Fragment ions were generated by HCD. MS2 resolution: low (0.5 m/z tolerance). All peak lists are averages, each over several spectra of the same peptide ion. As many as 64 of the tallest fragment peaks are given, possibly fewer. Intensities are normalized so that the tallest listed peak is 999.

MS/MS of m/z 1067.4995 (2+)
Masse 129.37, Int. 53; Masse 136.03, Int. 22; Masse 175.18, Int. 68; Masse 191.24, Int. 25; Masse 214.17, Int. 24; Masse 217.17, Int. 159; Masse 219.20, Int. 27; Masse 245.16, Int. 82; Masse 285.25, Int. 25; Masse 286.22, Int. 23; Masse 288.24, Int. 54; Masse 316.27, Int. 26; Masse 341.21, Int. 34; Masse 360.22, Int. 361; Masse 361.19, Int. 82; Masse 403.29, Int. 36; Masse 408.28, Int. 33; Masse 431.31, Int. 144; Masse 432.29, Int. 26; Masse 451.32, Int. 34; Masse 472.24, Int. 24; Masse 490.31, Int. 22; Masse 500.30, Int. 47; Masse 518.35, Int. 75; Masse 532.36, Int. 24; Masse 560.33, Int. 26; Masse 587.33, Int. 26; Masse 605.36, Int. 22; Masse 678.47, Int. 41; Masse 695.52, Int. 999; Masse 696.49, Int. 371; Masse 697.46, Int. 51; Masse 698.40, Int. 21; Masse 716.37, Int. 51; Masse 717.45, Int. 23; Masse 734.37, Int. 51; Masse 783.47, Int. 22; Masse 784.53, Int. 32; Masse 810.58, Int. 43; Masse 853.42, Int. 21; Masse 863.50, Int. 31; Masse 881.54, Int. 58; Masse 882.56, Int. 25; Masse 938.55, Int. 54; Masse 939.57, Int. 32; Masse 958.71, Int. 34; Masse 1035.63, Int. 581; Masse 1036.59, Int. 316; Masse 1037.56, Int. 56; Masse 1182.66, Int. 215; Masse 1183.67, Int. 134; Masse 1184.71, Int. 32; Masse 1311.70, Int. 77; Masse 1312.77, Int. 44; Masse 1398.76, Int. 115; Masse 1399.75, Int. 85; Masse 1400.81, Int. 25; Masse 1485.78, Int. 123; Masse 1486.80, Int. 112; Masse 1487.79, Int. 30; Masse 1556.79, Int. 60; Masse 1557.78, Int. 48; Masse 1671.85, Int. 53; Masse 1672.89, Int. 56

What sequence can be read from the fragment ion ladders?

Precursor m/z 1067.4995 at 2+ works out to 2132.984 Da neutral mass.

y ladder (C-terminus first), start = water + proton (19.018):
y1 175.18: +156.16 = R
y3 451.32: +276.14 = perhaps E + F, or E + M(+15.99), or L/I + Y (order unknown)
y5 695.52: +244.20 = perhaps D + E, or F + P, or L/I + M, or M(+15.99) + P (order unknown)
y6 810.58: +115.06 = D
y7 881.54: +70.96 = A
y8 938.55: +57.01 = G
y9 1035.63: +97.08 = P
y10 1182.66: +147.03 = F
y11 1311.70: +129.04 = E
y12 1398.76: +87.06 = S
y13 1485.78: +87.02 = S
y14 1556.79: +71.01 = A
y15 1671.85: +115.06 = D
From the final y ion to the full peptide (MH+): 462.14 = residues left unassigned

b-ion ladder, read starting at the N-terminus, from a single proton (1.007):
b2 219.20: +218.19 = perhaps A + F, or A + M(+15.99), or C + D, or M + S (order unknown)
b3 316.27: +97.07 = P

From b 316.27, y 1671.85 and the neutral mass: 146.88 = F

That gives <218.19>PFDASSEFPGAD<244.20><276.14>R; these steps do not settle the rest.

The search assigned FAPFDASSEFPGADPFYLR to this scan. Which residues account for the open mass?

FA weighs 218.106, for the gap of 218.19.
PF weighs 244.121, for the gap of 244.20.
YL weighs 276.147, for the gap of 276.14.
Whole peptide: calculated 2132.984 Da, measured 2132.984.

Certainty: 99%
Fragment matches: y1 at 175.18 | y3 at 451.32 | y5 at 695.52 | y6 at 810.58 | y7 at 881.54 | y8 at 938.55 | y9 at 1035.63 | y9++ at 518.35 | y10 at 1182.66 | y11 at 1311.70 | y12 at 1398.76 | y13 at 1485.78 | y14 at 1556.79 | y15 at 1671.85 | y17++ at 958.71 | b2 at 219.20 | b3 at 316.27 | y3-H2O++ at 217.17 | y5-NH3 at 678.47 | y7-H2O at 863.50 | b5-H2O at 560.33 | a2 at 191.24 | imm. Y at 136.03 | y5 13C at 696.49 | y7 13C at 882.56 | y8 13C at 939.57 | y9 13C at 1036.59 | y10 13C at 1183.67 | y11 13C at 1312.77 | y12 13C at 1399.75 | y13 13C at 1486.80 | y14 13C at 1557.78 | y15 13C at 1672.89